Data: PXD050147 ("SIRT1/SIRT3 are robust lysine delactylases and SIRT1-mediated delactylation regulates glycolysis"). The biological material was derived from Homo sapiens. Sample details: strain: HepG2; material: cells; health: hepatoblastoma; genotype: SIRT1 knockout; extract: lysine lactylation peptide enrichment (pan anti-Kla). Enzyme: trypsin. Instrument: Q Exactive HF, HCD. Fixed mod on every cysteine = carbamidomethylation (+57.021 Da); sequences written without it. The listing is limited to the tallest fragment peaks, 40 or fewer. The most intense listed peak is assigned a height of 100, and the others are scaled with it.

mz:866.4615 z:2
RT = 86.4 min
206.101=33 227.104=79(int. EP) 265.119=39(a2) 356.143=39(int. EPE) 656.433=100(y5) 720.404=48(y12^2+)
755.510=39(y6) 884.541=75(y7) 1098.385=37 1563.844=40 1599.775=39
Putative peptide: YEPEETVEVPVLK[Lactyl]K (prob. 30%); alternatively YEPEETVEVPVLKK[Lactyl] (prob. 5%)
Measured neutral mass: 1730.908 Da